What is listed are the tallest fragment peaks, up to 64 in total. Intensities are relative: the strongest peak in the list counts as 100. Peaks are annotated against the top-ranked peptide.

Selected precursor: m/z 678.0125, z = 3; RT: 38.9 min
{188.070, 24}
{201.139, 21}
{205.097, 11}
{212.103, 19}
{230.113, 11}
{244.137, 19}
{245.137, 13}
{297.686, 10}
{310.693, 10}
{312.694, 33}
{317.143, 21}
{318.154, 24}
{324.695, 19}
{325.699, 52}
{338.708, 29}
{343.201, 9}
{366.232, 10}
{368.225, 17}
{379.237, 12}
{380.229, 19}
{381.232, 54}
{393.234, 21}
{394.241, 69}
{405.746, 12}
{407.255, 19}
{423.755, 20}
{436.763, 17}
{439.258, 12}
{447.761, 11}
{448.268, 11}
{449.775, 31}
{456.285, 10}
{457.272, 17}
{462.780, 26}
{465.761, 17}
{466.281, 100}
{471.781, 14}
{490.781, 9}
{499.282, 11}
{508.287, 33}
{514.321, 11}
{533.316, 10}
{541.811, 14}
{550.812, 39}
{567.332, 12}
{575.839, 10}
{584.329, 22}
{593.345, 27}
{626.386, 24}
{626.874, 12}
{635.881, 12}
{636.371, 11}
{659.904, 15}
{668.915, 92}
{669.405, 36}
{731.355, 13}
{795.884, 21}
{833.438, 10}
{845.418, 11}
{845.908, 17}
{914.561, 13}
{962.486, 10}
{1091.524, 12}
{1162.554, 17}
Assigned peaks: {"795.884": "y15^2+", "244.137": "y2-18", "212.103": "b3-18", "1162.554": "y11", "731.355": "y14^2+", "1091.524": "y10", "845.418": "y16^2+", "230.113": "b3", "833.438": "y8", "962.486": "y9", "343.201": "b4"}
Best hit: ASALVEGEIAEEAAEKATSR, probability 90%
Mods: none | Elemental formula: C84H142N24O34 | Matched intensity: 11% | Cleavages seen: 8 of 19 | Protein match: Caveolae-associated protein 2 (CAVIN2, O95810) | Measured neutral mass: 2031.016 Da | Order not fixed by the main ion series: A1-A3, G7-I9, A13-R20

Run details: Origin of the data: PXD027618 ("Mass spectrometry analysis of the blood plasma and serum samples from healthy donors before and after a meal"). The sample originates from Homo sapiens. Recorded for this sample: material: blood serum; clinical group: healthy; extract: endogenous peptides (below 10 kDa ultrafiltrate, C18 desalted). Digestion protocol: none (no protease). Measured on Q Exactive HF.